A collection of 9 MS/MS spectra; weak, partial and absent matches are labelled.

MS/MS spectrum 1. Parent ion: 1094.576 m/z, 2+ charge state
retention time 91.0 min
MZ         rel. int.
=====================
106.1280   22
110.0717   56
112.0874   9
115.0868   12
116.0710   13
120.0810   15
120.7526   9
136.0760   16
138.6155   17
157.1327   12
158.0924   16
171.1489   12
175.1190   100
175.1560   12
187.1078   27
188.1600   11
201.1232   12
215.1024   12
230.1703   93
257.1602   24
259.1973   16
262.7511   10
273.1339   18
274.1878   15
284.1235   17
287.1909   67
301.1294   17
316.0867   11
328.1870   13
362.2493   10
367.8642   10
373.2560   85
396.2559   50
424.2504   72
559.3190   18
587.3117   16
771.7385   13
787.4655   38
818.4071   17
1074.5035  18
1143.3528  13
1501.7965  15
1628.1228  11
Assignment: (tmt)-GHYTEGAELVDSVLDVVR, probable, 90%
Modifications: a TMT 6/10/11-plex tag on the N-terminus
Calculated mass: 2187.1375 Da
Explained intensity: 74%
Backbone bonds with an ion: 8 of 17
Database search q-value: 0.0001
Fragment ions:
- H immonium, 110.0717
- R-NH3 immonium, 112.0874
- Y immonium, 136.0760
- y1-NH3, 158.0924
- y1, 175.1190
- SV internal, 187.1078
- VD internal, 215.1024
- cleaved tag, 230.1703
- y2-NH3, 257.1602
- a1, 259.1973
- HY-CO internal, 273.1339
- y2, 274.1878
- b1, 287.1909
- HY internal, 301.1294
- LVD internal, 328.1870
- y3, 373.2560
- a2, 396.2559
- b2, 424.2504
- a3, 559.3190
- b3, 587.3117
- y7, 787.4655
- b8, 1074.5035

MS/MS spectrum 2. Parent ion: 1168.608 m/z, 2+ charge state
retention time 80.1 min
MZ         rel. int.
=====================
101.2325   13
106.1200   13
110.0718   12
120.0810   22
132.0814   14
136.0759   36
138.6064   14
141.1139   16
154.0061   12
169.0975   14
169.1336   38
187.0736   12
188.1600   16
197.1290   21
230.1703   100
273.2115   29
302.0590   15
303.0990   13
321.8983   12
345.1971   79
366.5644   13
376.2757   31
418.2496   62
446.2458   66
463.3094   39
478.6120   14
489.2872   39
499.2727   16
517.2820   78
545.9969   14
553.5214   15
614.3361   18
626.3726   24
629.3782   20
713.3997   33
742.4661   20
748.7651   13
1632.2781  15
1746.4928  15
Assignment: (tmt)-DTAPVLDSDGSYFIYSK(tmt), confident, 99%
Modifications: a TMT 6/10/11-plex tag on the N-terminus and a TMT 6/10/11-plex tag on K17
Calculated mass: 2335.1989 Da
Explained intensity: 68%
Backbone bonds with an ion: 8 of 16
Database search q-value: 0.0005
Fragment ions:
- F immonium, 120.0810
- Y immonium, 136.0759
- AP internal, 169.0975
- PV-CO internal, 169.1336
- PV internal, 197.1290
- cleaved tag, 230.1703
- b1, 345.1971
- y1, 376.2757
- a2, 418.2496
- b2, 446.2458
- y2, 463.3094
- a3, 489.2872
- b3-H2O, 499.2727
- b3, 517.2820
- b4, 614.3361
- y3, 626.3726
- b5, 713.3997

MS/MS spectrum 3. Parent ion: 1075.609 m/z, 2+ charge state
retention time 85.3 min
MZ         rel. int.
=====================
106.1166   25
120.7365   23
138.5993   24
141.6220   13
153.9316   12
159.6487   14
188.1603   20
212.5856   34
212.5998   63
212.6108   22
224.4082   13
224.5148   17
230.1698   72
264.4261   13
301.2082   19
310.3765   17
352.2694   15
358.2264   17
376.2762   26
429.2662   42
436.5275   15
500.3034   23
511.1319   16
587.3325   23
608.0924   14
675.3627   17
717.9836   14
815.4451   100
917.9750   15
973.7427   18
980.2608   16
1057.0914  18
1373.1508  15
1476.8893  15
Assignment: (tmt)-AGAASLDVIQEVEYVK(tmt), probable, 90%
Modifications: a TMT 6/10/11-plex tag on the N-terminus and a TMT 6/10/11-plex tag on K16
Calculated mass: 2149.2036 Da
Explained intensity: 39%
Backbone bonds with an ion: 7 of 15
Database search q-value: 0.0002
Species: Homo sapiens
Fragment ions:
- cleaved tag, 230.1698
- b1, 301.2082
- b2, 358.2264
- y1, 376.2762
- b3, 429.2662
- b4, 500.3034
- b5, 587.3325
- b7, 815.4451

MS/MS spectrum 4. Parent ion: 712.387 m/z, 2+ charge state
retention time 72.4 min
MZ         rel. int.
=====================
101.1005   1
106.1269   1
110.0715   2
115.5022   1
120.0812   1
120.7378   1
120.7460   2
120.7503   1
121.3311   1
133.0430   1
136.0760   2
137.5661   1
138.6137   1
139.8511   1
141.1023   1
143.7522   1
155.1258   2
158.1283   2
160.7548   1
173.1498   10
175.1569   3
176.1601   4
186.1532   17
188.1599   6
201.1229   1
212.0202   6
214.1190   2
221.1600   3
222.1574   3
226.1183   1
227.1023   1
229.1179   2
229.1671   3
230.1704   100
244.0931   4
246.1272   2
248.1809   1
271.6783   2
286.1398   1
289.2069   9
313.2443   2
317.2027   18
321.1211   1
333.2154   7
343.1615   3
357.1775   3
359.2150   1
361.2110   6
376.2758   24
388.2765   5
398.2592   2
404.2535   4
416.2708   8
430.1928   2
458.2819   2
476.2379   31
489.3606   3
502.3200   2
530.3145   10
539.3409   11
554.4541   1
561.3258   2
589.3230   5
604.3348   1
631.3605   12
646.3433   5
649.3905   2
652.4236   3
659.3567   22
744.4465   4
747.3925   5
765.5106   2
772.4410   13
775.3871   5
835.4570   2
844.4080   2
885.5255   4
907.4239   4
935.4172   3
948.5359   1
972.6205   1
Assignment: (tmt)-MDLGEC(cam)LK(tmt), confident, 99%
Modifications: a TMT 6/10/11-plex tag on the N-terminus, carbamidomethylation on C6 and a TMT 6/10/11-plex tag on K8
Calculated mass: 1422.7617 Da
Explained intensity: 46%
Backbone bonds with an ion: 7 of 7
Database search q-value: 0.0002
Species: Homo sapiens
Fragment ions:
- C(cam) immonium, 133.0430
- cleaved tag, 230.1704
- DLG internal, 286.1398
- a1, 333.2154
- b1, 361.2110
- y1, 376.2758
- b2, 476.2379
- y2, 489.3606
- a3, 561.3258
- b3, 589.3230
- b4, 646.3433
- y3, 649.3905
- a5, 747.3925
- b5, 775.3871
- y5, 835.4570
- a6, 907.4239
- b6, 935.4172
- y6, 948.5359

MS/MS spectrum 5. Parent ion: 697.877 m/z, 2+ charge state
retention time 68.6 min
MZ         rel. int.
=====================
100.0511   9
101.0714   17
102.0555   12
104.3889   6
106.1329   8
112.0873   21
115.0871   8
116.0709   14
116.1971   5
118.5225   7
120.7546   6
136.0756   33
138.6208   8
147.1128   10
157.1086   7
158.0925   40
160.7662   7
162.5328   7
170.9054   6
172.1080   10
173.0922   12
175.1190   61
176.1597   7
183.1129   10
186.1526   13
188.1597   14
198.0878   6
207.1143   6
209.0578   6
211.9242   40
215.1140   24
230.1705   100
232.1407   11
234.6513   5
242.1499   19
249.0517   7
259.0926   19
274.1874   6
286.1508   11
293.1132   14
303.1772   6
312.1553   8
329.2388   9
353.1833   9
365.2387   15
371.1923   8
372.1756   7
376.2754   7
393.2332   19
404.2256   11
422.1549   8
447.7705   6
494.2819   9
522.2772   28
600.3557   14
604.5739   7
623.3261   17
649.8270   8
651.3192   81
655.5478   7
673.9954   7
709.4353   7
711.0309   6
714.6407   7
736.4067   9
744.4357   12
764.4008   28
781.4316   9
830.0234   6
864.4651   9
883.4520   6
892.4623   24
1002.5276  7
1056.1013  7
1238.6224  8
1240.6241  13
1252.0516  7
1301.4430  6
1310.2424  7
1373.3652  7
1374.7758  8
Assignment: (tmt)-YEELQVTAGR, confident, 99%
Modifications: a TMT 6/10/11-plex tag on the N-terminus
Calculated mass: 1393.7404 Da
Explained intensity: 57%
Backbone bonds with an ion: 9 of 9
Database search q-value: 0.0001
Fragment ions:
- Q immonium, 101.0714
- E immonium, 102.0555
- R-NH3 immonium, 112.0873
- Y immonium, 136.0756
- y1-H2O, 157.1086
- y1-NH3, 158.0925
- y1, 175.1190
- y2-NH3, 215.1140
- cleaved tag, 230.1705
- y2, 232.1407
- y3-NH3, 286.1508
- y3, 303.1772
- ELQ-H2O internal, 353.1833
- a1, 365.2387
- ELQ internal, 371.1923
- EEL internal, 372.1756
- b1, 393.2332
- y4, 404.2256
- a2, 494.2819
- b2, 522.2772
- a3, 623.3261
- b3, 651.3192
- a4, 736.4067
- y7, 744.4357
- b4, 764.4008
- a5, 864.4651
- b5, 892.4623
- y9, 1002.5276

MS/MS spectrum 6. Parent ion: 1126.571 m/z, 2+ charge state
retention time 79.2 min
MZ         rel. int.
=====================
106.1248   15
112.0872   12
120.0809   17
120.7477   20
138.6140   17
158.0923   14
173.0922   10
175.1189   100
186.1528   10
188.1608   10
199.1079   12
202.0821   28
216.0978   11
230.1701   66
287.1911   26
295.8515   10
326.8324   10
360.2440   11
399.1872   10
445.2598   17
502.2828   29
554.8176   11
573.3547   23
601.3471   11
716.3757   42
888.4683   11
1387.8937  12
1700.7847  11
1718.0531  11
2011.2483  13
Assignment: (tmt)-GTGGVDTAATGGVFDISNLDR, probable, 90%
Modifications: a TMT 6/10/11-plex tag on the N-terminus
Calculated mass: 2251.1283 Da
Explained intensity: 71%
Backbone bonds with an ion: 7 of 20
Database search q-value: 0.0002
Species: Homo sapiens
Fragment ions:
- R-NH3 immonium, 112.0872
- F immonium, 120.0809
- y1-NH3, 158.0923
- TA internal, 173.0922
- y1, 175.1189
- SN internal, 202.0821
- TGG internal, 216.0978
- cleaved tag, 230.1701
- b1, 287.1911
- a2, 360.2440
- b3, 445.2598
- b4, 502.2828
- a5, 573.3547
- b5, 601.3471
- b6, 716.3757
- b8, 888.4683

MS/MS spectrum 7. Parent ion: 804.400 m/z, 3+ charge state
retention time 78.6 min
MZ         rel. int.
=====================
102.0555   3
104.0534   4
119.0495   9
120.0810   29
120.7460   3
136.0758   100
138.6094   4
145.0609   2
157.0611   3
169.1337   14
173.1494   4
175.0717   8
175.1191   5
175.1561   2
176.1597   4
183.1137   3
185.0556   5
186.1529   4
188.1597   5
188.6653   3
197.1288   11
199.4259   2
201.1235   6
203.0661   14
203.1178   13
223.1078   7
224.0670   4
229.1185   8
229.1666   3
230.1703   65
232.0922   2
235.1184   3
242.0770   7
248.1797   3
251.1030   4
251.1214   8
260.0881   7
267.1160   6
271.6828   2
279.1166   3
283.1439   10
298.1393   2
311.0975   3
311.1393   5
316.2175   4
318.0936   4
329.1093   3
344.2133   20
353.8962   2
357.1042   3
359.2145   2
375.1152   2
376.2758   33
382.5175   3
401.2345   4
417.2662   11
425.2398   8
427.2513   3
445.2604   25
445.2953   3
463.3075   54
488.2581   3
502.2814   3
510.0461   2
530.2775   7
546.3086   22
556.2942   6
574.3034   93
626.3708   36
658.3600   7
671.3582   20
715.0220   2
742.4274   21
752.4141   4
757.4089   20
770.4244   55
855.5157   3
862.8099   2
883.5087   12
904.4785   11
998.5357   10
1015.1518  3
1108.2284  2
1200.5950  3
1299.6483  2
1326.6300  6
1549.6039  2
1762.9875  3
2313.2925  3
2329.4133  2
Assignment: (tmt)-NTEPVLDSDGSYFMYSK(tmt), confident, 99%
Modifications: a TMT 6/10/11-plex tag on the N-terminus and a TMT 6/10/11-plex tag on K17
Calculated mass: 2410.1768 Da
Explained intensity: 84%
Backbone bonds with an ion: 14 of 16
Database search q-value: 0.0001
Fragment ions:
- E immonium, 102.0555
- M immonium, 104.0534
- F immonium, 120.0810
- Y immonium, 136.0758
- GS internal, 145.0609
- PV-CO internal, 169.1337
- DS-CO internal, 175.0717
- DS-H2O internal, 185.0556
- PV internal, 197.1288
- LD-CO internal, 201.1235
- DS internal, 203.0661
- SY-CO internal, 223.1078
- LD internal, 229.1185
- cleaved tag, 230.1703
- SDG-H2O internal, 242.0770
- SY internal, 251.1030
- FM-CO internal, 251.1214
- SDG internal, 260.0881
- FM internal, 279.1166
- YF-CO internal, 283.1439
- YF internal, 311.1393
- a1, 316.2175
- DSD internal, 318.0936
- b1, 344.2133
- DSDG internal, 375.1152
- y1, 376.2758
- a2, 417.2662
- PVLD internal, 425.2398
- b2-H2O, 427.2513
- b2, 445.2604
- y2-H2O, 445.2953
- y2, 463.3075
- a3, 546.3086
- b3-H2O, 556.2942
- b3, 574.3034
- y3, 626.3708
- b4, 671.3582
- a5, 742.4274
- b5-H2O, 752.4141
- y4, 757.4089
- b5, 770.4244
- a6, 855.5157
- b6, 883.5087
- y5, 904.4785
- b7, 998.5357
- b9, 1200.5950
- y9, 1326.6300

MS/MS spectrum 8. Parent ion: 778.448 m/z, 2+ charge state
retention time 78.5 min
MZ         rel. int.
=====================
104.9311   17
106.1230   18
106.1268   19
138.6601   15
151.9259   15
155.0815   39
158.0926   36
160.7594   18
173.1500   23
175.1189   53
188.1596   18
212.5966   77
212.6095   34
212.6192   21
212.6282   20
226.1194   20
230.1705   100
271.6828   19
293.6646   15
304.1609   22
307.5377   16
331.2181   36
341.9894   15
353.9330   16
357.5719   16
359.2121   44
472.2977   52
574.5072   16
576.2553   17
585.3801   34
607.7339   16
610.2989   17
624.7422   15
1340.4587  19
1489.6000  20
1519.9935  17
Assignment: (tmt)-ELLLTGPGLEER, likely, 75%
Fragment ions:
- y1-NH3, 158.0926
- y1, 175.1189
- cleaved tag, 230.1705
- y2, 304.1609
- a1, 331.2181
- b1, 359.2121
- b2, 472.2977
- b3, 585.3801

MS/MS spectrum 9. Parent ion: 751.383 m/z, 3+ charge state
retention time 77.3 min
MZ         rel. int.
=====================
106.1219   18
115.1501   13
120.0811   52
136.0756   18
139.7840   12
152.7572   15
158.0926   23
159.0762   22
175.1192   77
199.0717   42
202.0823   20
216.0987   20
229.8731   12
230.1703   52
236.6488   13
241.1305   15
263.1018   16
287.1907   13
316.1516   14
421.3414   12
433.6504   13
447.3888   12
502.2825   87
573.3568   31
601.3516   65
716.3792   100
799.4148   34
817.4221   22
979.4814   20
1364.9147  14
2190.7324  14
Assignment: (tmt)-GTGGVDTAATGGVFDISNLDR, probable, 90%
Modifications: a TMT 6/10/11-plex tag on the N-terminus
Calculated mass: 2251.1283 Da
Explained intensity: 75%
Backbone bonds with an ion: 7 of 20
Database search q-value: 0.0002
Species: Homo sapiens
Fragment ions:
- F immonium, 120.0811
- y1-NH3, 158.0926
- TG internal, 159.0762
- y1, 175.1192
- SN internal, 202.0823
- TGG internal, 216.0987
- cleaved tag, 230.1703
- FD internal, 263.1018
- b1, 287.1907
- VDT internal, 316.1516
- b4, 502.2825
- a5, 573.3568
- b5, 601.3516
- b6, 716.3792
- b7-H2O, 799.4148
- b7, 817.4221
- y8, 979.4814

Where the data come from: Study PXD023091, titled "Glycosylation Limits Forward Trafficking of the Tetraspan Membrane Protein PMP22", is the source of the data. Species: Homo sapiens. HEK293 cells transfected with myc-PMP22 variants; anti-myc co-IP from CHAPS lysates, chloroform/methanol precipitation, trypsin digestion, TMT 6-plex labelling; MudPIT LC-MS/MS on Q Exactive HF or Exploris 480, DDA HCD. Recorded for this sample: strain: HEK293; material: cell lysate; treatment: anti-myc co-immunoprecipitation (PMP22 bait); extract: anti-myc immunoprecipitate; method: TMT 6-plex, MudPIT LC-MS/MS. The enzyme used for digestion was trypsin. For these spectra the fragmentation method was HCD.